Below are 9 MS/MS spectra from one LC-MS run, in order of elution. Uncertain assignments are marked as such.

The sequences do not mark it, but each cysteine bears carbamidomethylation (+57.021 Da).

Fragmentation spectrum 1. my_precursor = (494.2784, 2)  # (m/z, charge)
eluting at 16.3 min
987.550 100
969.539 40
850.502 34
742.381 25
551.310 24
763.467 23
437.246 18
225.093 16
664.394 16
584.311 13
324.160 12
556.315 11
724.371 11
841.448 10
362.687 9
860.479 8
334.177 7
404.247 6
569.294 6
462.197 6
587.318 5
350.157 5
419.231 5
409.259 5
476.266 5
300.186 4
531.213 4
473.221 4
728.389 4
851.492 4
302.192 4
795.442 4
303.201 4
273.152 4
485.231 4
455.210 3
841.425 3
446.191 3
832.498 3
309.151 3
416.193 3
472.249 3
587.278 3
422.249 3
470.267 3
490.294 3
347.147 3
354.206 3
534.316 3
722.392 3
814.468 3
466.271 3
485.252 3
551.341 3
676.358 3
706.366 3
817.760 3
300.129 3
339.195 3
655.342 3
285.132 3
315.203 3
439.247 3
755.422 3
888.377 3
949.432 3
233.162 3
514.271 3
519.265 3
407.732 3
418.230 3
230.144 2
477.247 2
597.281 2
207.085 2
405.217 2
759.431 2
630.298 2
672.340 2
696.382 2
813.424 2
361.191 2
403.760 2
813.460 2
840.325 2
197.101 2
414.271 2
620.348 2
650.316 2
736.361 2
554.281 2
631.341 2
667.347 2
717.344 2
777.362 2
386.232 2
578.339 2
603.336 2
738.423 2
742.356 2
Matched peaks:
303.201  y3
404.247  y4
551.310  y5
664.394  y6
763.467  y7
850.502  y8
225.093  b2
324.160  b3
437.246  b4
584.311  b5
742.381  b7
841.448  b8
386.232  y4-18
832.498  y8-18
207.085  b2-18
419.231  b4-18
667.347  b6-18
334.177  b6-18^2+
724.371  b7-18
362.687  b7-18^2+
197.101  a2
556.315  a5
987.550  prec
300.186  internal SVL
Interpretation: HSVLFTGVK [0.99]

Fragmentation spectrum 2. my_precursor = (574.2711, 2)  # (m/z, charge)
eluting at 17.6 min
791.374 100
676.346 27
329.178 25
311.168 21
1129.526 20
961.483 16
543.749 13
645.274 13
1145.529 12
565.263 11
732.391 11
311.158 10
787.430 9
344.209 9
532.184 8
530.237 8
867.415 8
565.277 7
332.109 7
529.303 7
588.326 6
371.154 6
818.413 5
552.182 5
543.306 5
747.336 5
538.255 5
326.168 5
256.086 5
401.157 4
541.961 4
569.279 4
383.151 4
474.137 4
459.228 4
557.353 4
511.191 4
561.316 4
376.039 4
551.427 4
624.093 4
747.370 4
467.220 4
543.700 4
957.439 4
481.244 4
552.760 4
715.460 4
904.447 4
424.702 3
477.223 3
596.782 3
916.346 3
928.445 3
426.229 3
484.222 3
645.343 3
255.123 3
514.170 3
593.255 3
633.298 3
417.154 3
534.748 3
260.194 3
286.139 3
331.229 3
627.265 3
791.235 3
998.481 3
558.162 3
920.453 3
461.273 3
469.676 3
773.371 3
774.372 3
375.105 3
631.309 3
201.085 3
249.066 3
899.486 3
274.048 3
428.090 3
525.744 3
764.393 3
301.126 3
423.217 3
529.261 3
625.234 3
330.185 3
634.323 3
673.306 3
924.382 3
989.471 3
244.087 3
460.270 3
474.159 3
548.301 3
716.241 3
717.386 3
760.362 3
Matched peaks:
260.194  y2
331.229  y3
460.270  y4
561.316  y5
676.346  y6
791.374  y7
904.447  y8
961.483  y9
481.244  y9^2+
244.087  b3
543.306  y5-18
773.371  y7-18
530.237  y10-17^2+
565.277  prec-18^2+
286.139  internal DGI
417.154  internal DTEA
774.372  y7-18 13C
Interpretation: ADGIDDTEAIK [0.99]

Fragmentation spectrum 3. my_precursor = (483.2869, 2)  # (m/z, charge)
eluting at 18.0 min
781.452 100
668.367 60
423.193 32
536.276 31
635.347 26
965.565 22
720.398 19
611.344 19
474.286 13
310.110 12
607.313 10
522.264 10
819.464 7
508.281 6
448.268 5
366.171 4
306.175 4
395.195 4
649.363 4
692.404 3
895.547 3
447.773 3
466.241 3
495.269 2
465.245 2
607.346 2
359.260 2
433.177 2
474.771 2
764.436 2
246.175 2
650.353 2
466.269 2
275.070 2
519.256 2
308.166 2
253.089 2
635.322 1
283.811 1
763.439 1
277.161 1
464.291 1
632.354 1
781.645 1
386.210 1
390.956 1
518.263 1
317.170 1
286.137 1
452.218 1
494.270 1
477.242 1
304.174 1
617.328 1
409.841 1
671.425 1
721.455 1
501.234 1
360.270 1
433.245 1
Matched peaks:
246.175  y2
359.260  y3
474.286  y4
611.344  y5
306.175  y5^2+
668.367  y6
781.452  y7
447.773  y8^2+
607.313  b6
720.398  b7
819.464  b8
650.353  y6-18
763.439  y7-18
764.436  y7-17
692.404  a7
474.771  prec-17^2+
965.565  prec
253.089  internal HD
308.166  internal LGH
310.110  internal GHD
366.171  internal HDI
423.193  internal LGHD
Interpretation: AILGHDIVK [0.99]

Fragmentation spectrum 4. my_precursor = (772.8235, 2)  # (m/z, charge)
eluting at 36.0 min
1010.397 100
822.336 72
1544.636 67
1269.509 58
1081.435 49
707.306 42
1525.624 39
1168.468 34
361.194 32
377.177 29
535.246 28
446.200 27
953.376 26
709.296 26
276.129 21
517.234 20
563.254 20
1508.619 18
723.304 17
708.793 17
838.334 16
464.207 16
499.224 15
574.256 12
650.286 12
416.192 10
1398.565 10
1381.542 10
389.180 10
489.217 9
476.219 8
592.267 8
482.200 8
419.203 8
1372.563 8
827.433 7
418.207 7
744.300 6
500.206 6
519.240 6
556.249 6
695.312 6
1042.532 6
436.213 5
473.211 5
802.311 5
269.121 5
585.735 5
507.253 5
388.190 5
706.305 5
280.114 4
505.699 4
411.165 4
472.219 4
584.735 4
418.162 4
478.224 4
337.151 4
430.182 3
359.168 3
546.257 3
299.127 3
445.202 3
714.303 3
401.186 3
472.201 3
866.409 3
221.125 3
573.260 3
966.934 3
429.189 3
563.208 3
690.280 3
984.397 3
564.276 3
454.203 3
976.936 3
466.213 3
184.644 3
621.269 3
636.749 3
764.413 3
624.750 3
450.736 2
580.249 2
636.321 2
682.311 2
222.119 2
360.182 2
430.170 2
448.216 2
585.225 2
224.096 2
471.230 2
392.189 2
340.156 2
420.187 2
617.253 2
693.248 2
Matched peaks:
361.194  y2
476.219  y3
563.254  y4
650.286  y5
707.306  y6
822.336  y7
953.376  y8
1010.397  y9
505.699  y9^2+
1081.435  y10
1168.468  y11
584.735  y11^2+
1269.509  y12
708.793  y13^2+
744.300  y14^2+
276.129  b3
377.177  b4
464.207  b5
535.246  b6
592.267  b7
723.304  b8
838.334  b9
690.280  y6-17
1398.565  y13-18
359.168  b4-18
446.200  b5-18
517.234  b6-18
574.256  b7-18
436.213  a5
507.253  a6
564.276  a7
695.312  a8
1544.636  prec
709.296  y13^2+ 13C
Interpretation: GAFTSAGMDGSSDWR [0.99]

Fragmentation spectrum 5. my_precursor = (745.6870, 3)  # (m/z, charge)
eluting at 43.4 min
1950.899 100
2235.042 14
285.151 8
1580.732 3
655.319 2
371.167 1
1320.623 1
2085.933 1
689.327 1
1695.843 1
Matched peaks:
1580.732  y16
1950.899  y19
285.151  b3
655.319  b6
Interpretation: NGIPCIGFGPGAEAQAHAPNEK [0.60]; or something unlisted [0.40]

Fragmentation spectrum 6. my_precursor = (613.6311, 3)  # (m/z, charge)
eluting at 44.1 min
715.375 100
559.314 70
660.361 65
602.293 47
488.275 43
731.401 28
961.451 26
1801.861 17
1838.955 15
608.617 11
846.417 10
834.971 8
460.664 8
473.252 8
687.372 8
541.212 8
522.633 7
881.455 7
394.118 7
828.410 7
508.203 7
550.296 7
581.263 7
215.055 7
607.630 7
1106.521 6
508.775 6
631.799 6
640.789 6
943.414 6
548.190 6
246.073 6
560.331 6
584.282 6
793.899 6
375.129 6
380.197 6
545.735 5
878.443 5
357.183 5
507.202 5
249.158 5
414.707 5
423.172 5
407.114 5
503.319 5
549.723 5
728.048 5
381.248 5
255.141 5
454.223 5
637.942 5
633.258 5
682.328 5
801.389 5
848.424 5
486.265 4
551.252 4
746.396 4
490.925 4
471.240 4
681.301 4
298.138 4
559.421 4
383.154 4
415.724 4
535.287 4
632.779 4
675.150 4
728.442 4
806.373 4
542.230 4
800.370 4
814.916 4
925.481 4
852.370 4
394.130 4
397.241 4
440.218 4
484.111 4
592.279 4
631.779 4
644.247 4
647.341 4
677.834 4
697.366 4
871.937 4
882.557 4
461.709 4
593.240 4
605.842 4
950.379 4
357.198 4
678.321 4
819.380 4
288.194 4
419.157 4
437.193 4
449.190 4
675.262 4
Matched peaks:
488.275  y4
559.314  y5
660.361  y6
731.401  y7
846.417  y8
961.451  y9
473.252  b4
602.293  b5
715.375  b6
878.443  b7
640.789  b11^2+
357.198  y7-18^2+
828.410  y8-18
414.707  y8-18^2+
584.282  b5-18
697.366  b6-18
545.735  b9-18^2+
581.263  b10-18^2+
631.779  b11-18^2+
607.630  prec-18^3+
394.118  internal YDD
507.202  internal IYDD
Interpretation: KCIAEIYDDATAAEIR [0.99]

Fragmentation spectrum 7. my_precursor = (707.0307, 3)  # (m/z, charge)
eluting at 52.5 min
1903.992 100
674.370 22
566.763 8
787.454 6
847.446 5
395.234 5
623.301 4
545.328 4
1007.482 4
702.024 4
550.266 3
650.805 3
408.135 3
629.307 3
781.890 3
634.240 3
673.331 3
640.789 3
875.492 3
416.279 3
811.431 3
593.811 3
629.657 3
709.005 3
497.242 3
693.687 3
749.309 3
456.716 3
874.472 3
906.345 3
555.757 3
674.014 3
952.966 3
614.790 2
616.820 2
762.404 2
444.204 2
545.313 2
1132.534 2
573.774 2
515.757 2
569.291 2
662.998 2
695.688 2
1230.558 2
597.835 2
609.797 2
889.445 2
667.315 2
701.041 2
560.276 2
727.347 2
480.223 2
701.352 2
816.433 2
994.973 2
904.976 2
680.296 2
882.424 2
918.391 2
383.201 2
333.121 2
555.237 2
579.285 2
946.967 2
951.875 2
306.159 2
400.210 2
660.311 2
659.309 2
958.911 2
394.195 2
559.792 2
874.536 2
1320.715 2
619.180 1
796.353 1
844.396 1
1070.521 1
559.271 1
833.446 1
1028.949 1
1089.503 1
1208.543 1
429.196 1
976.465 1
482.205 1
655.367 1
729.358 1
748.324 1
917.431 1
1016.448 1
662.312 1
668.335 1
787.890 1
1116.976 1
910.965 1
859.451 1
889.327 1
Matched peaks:
416.279  y4
545.328  y5
674.370  y6
787.454  y7
874.472  y8
811.431  y14^2+
1903.992  y17
1132.534  b10
566.763  b10^2+
623.301  b11^2+
787.890  b14^2+
480.223  b5-18
579.285  b6-18
614.790  b11-17^2+
701.041  prec-18^3+
701.352  prec-17^3+
408.135  internal YDE
Interpretation: TNPNAVKYDEISIEEVVAK [0.90]

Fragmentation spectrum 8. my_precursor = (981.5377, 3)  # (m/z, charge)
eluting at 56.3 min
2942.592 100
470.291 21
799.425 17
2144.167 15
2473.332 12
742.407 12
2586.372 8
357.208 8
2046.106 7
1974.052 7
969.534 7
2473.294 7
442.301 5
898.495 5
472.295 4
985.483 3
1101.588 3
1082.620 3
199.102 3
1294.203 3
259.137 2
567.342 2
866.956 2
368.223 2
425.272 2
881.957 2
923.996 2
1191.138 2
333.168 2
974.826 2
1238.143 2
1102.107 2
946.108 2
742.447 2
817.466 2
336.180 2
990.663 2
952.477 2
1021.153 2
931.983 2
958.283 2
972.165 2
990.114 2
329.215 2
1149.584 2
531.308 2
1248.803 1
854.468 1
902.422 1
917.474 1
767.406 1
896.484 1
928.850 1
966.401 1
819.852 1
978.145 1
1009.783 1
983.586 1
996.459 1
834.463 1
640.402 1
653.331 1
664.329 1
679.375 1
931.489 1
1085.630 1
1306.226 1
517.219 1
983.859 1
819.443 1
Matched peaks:
531.308  y5
742.407  y8
799.425  y9
898.495  y10
969.534  y11
1082.620  y12
819.443  y17^2+
2473.294  y25
2586.372  y26
357.208  b4
470.291  b5
567.342  b6
1974.052  b19
2144.167  b21
329.215  a4
442.301  a5
2942.592  prec
Interpretation: SGIVLPGQAQEKPQQAEVIAVGPGGVVEGK [0.90]

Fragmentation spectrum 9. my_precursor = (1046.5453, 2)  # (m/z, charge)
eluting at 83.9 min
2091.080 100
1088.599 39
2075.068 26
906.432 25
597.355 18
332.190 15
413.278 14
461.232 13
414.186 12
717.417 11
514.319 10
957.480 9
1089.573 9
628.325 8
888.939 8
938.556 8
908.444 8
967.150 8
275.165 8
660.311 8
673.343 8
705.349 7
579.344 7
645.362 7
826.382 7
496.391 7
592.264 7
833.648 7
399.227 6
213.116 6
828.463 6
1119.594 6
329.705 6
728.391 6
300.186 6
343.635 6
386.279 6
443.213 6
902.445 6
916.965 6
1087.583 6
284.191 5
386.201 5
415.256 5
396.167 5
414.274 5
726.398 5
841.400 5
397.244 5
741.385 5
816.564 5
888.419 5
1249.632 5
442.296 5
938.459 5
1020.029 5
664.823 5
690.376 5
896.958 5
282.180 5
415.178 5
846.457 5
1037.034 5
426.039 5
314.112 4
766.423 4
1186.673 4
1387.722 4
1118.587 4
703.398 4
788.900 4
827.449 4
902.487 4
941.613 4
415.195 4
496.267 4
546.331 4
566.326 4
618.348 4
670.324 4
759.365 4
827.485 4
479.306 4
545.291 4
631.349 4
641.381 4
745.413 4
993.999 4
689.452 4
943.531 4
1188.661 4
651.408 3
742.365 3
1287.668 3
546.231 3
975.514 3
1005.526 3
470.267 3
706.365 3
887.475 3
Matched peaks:
275.165  y2
332.190  y3
461.232  y4
592.264  y5
705.349  y6
906.432  y8
1118.587  y10
896.958  y16^2+
300.186  b3
413.278  b4
514.319  b5
1087.583  b10
1186.673  b11
1387.722  b13
888.419  y8-18
282.180  b3-18
597.355  b6-18
726.398  b7-18
827.449  b8-18
Interpretation: VTVLTTETEIVNSLMEGQK [0.99]

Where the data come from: Proteins were subjected to digestion with trypsin.